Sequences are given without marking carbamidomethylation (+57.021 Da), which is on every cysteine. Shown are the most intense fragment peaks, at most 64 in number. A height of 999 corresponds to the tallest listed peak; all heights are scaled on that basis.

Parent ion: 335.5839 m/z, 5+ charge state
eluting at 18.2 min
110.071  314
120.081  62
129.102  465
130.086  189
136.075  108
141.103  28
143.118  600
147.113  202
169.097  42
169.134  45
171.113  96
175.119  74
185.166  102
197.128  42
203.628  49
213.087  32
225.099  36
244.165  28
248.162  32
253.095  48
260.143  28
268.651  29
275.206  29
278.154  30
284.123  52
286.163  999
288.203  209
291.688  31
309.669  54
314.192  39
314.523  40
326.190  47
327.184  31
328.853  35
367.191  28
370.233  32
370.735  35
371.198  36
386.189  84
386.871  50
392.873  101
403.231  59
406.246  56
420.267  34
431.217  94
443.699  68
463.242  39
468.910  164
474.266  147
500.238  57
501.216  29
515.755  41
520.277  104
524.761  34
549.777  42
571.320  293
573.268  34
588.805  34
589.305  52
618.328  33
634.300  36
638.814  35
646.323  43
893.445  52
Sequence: GLVLDHGARHPDMKK
How sure: 99%
Modified residues: none
Formula: C72H120N24O20S
Monoisotopic mass: 1672.8831 Da
Mass error: -0.0 ppm
Cleavages seen: 9 of 14
Precursor neutral mass: 1672.883 Da
Peak assignments:
- 110.071: immonium H
- 129.102: y1-H2O+
- 130.086: y1-NH3+
- 143.118: a2+
- 147.113: y1+
- 171.113: b2+
- 203.628: y3++
- 275.206: y2+
- 309.669: y5++
- 392.873: y10+++
- 406.246: y3+
- 431.217: y11+++
- 468.910: y12+++
- 520.277: y9++
- 588.805: y10++
- 618.328: y5+
- 646.323: y11++

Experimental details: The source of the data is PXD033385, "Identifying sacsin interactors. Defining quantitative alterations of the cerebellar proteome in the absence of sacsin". The study covers Homo sapiens and Mus musculus. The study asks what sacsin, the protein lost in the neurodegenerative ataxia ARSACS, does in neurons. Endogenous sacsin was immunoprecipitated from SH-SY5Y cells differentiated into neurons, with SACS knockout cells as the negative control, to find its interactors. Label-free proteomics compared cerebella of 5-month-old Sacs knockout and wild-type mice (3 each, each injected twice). Sample conditions: strain: C57BL/6; material: cerebellum; genotype: wild type; extract: whole tissue lysate (8 M urea); method: Orbitrap Exploris 480. Digestion: trypsin. Ions fragmented via HCD.